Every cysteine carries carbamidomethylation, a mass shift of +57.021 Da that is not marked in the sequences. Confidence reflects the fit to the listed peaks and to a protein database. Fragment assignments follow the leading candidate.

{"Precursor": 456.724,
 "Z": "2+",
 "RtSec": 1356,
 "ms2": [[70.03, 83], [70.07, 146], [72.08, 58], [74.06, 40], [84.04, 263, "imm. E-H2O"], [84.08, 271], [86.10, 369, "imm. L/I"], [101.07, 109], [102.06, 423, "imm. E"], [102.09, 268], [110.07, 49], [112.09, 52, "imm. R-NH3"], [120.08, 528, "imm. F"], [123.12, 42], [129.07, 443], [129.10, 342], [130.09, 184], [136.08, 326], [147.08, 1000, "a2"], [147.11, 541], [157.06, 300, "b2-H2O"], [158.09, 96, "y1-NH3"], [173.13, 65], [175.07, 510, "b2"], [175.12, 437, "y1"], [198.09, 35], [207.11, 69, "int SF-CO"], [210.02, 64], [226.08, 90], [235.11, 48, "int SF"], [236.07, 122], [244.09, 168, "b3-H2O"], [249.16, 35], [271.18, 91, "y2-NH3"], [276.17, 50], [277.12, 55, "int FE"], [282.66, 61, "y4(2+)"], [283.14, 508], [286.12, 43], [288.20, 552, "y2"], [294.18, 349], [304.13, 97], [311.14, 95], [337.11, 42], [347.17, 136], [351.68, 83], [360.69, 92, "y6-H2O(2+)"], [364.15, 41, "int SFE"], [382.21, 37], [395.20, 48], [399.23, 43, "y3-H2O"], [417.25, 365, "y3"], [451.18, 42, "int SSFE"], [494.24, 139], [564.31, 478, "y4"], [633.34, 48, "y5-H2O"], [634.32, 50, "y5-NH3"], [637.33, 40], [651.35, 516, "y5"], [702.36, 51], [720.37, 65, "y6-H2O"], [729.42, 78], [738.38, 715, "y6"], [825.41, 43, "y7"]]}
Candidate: SSSSFELR (prob. 99%)
Elemental formula: C38H61N11O15 | Matched intensity: 60% | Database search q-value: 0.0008 | Observed mass: 911.433 Da

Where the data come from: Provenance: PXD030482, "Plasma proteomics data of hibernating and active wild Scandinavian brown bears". Biological source: Ursus arctos arctos. Sample details: material: blood plasma (EDTA); extract: 50K MWCO filter permeate. Protease used: trypsin. MS/MS on Q Exactive HF, fragmentation by HCD.